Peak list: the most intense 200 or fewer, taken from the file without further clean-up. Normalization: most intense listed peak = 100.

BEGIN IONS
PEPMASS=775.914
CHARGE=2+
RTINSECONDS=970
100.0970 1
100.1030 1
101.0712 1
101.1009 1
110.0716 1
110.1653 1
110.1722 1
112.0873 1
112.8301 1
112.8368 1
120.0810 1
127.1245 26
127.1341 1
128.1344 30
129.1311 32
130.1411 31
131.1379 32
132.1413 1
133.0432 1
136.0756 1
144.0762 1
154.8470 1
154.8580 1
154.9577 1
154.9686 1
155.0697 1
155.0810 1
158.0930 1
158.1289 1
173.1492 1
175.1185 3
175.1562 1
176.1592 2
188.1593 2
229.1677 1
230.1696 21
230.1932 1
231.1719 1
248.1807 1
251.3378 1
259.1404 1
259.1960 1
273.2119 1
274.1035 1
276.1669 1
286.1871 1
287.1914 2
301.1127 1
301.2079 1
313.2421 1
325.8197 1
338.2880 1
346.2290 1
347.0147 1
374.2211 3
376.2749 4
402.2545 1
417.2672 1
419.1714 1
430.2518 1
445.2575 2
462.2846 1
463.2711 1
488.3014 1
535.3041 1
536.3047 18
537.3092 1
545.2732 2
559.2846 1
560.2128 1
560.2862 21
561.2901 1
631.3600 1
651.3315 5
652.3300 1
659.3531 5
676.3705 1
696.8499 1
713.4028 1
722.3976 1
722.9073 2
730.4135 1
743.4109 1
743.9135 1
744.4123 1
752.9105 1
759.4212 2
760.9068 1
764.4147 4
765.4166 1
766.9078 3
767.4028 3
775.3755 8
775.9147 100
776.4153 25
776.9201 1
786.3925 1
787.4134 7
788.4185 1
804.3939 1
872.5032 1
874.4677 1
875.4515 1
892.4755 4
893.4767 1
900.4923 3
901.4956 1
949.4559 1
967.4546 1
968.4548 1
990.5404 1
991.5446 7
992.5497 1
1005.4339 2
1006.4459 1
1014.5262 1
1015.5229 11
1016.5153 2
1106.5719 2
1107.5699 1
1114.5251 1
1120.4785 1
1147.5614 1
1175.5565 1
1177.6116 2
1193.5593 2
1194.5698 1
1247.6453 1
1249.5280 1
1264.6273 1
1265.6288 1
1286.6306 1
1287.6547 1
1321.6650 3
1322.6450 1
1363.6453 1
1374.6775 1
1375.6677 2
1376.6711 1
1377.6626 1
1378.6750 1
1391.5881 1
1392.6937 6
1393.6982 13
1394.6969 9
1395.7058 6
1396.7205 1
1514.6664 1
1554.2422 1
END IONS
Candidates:
* [TMT6plex]-GSADVQLDC[Carbamidomethyl]K[TMT6plex] - 99%
Modified residues: a TMT 6/10/11-plex tag on the N-terminus, carbamidomethylation on C9 and a TMT 6/10/11-plex tag on K10 | Formula: C59[13C]8H113N15[15N]2O22S | Matched intensity: 80% | Bond coverage: 9 of 9 | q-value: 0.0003 | Source protein: N-acetylglucosamine-6-phosphate deacetylase (AMDHD2, F1P5J8) | Organism: Gallus gallus
Peak labels: 101.0712 [immonium Q] | 127.1245 [reporter] | 127.1341 [reporter] | 128.1344 [reporter] | 129.1311 [reporter] | 130.1411 [reporter] | 131.1379 [reporter] | 132.1413 [reporter 13C] | 133.0432 [immonium C(cam)] | 230.1696 [cleaved tag] | 231.1719 [cleaved tag 13C] | 259.1960 [a1] | 274.1035 [int. SAD] | 287.1914 [b1] | 346.2290 [a2] | 374.2211 [b2] | 376.2749 [y1] | 417.2672 [a3] | 445.2575 [b3] | 536.3047 [y2] | 537.3092 [y2 13C] | 545.2732 [y7-NH3^2] | 560.2862 [b4] | 561.2901 [b4 13C] | 631.3600 [a5] | 651.3315 [y3] | 652.3300 [y3 13C] | 659.3531 [b5] | 759.4212 [a6] | 764.4147 [y4] | 765.4166 [y4 13C] | 766.9078 [p-H2O^2] | 767.4028 [p-NH3^2] | 775.9147 [p^2] | 776.4153 [p^2 13C] | 776.9201 [p^2 13C2] | 787.4134 [b6] | 788.4185 [b6 13C] | 872.5032 [a7] | 874.4677 [y5-H2O] | 875.4515 [y5-NH3] | 892.4755 [y5] | 893.4767 [y5 13C] | 900.4923 [b7] | 901.4956 [b7 13C] | 991.5446 [y6] | 992.5497 [y6 13C] | 1015.5229 [b8] | 1106.5719 [y7] | 1107.5699 [y7 13C] | 1147.5614 [a9] | 1175.5565 [b9] | 1177.6116 [y8] | 1264.6273 [y9] | 1265.6288 [y9 13C]

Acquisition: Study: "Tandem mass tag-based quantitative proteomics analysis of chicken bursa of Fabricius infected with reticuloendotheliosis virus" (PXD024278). The origin of the sample is Gallus gallus. Sample conditions: strain: specific-pathogen-free chicken; material: bursa of Fabricius; fraction: 5. enzyme=trypsin. Setup: Q Exactive Plus, HCD.